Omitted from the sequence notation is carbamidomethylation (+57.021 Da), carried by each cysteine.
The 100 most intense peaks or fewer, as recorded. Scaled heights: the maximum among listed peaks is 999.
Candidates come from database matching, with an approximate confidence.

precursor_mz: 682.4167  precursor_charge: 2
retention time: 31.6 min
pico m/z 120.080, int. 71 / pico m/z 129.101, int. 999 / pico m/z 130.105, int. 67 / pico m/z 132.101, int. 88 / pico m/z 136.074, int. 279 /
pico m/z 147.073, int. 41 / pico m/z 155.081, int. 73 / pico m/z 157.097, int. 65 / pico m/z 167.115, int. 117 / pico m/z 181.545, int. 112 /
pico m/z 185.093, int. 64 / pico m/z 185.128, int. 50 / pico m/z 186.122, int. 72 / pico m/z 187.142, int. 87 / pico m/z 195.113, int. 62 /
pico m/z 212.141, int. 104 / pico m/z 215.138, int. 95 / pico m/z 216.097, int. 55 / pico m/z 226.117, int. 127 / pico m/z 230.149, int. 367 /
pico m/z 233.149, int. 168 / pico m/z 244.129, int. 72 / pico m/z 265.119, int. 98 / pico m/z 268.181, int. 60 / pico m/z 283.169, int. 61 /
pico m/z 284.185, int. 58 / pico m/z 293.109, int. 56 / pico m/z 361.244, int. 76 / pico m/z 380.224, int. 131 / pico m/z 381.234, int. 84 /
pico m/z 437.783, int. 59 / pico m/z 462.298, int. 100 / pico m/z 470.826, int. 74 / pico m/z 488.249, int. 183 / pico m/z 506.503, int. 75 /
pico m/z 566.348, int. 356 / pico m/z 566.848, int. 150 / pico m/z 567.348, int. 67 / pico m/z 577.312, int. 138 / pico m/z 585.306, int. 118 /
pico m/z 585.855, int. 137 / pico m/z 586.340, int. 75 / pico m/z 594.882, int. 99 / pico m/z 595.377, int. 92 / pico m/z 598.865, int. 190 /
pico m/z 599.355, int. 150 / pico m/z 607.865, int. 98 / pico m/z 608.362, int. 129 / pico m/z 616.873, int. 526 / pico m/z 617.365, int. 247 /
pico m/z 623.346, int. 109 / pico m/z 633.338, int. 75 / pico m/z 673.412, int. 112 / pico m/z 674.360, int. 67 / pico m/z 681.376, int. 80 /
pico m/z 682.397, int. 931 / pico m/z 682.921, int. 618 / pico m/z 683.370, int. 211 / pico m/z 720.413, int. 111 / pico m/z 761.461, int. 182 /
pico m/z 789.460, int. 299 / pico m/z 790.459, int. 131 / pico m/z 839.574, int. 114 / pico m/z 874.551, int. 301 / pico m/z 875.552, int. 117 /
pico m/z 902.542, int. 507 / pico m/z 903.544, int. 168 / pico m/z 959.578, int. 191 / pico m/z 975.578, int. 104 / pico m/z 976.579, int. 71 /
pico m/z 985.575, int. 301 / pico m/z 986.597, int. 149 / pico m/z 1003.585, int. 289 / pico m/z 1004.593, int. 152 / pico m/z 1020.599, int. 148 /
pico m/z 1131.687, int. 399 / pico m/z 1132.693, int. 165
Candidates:
1. YEKRVLITKTL, 99%
Chemical formula: C63H110N16O17
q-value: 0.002
Protein: Secretoglobin family 1D member 1 (SCGB1D1, O95968)
Location: 71-81
Stretches of unproven order: Y1-E2, K3-R4, V5-L6
Fragment assignments: 616.873 = b10++ | 902.542 = b7+ | 1131.687 = b9+ | 230.149 = int(TK) | 566.348 = b9++ | 874.551 = a7+ | 985.575 = b8-H2O+ | 789.460 = b6+ | 1003.585 = b8+ | 136.074 = imm Y | 761.461 = a6+ | 903.544 = b7+ isotope | 233.149 = y2+ | 1132.693 = b9+ isotope | 1004.593 = b8+ isotope | 566.848 = b9++ isotope | 577.312 = b4+ | 790.459 = b6+ isotope | 608.362 = b10-NH3++ | 875.552 = a7+ isotope | 673.412 = prec-H2O++ | 212.141 = int(TK-H2O) | 462.298 = y4+ | 265.119 = a2+ | 607.865 = b10-H2O++ | 215.138 = y2-H2O+ | 132.101 = y1+ | 361.244 = y3+ | 567.348 = b9++ 2nd isotope | 293.109 = b2+

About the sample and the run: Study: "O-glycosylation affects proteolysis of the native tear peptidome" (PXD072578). The material is from Homo sapiens. Recorded for this sample: material: tear fluid; extract: endogenous peptides (10 kDa filtrate). A protease was not used on the sample before the peptides were measured. MS instrument: Orbitrap Eclipse | fragmentation: HCD.